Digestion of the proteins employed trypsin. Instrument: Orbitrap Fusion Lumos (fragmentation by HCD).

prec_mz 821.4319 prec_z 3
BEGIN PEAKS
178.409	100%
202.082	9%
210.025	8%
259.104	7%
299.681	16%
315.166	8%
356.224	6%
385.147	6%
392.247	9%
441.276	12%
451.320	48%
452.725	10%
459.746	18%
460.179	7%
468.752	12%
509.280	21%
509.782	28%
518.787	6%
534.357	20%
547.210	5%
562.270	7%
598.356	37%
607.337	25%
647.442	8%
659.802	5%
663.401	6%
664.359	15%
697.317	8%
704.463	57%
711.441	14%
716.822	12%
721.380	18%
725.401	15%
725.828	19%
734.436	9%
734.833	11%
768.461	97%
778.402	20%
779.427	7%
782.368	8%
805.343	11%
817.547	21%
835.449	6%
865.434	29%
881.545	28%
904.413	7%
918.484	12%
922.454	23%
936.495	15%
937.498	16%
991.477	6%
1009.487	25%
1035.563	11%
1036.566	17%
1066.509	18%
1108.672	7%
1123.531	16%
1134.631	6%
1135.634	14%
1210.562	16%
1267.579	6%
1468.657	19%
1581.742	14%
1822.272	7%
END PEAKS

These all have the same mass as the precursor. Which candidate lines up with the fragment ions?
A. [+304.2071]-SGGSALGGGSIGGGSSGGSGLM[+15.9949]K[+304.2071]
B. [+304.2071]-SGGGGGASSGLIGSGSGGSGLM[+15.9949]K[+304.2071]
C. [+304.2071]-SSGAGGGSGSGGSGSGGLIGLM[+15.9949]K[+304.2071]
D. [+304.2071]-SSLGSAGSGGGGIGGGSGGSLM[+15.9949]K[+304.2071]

C

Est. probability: 99%
Peak annotations:
  451.320 y1
  598.356 y2
  299.681 y2^2
  711.441 y3
  356.224 y3^2
  768.461 y4
  881.545 y5
  441.276 y5^2
  1108.672 y8
  392.247 b1
  607.337 b4
  664.359 b5
  721.380 b6
  778.402 b7
  865.434 b8
  922.454 b9
  1009.487 b10
  1066.509 b11
  1123.531 b12
  1210.562 b13
  1267.579 b14
  1468.657 b17
  1581.742 b18
  534.357 y2-64
  647.442 y3-64
  704.463 y4-64
  817.547 y5-64
  991.477 b10-18
  202.082 internal-GGS
  259.104 internal-GGGS
  315.166 internal-SGGL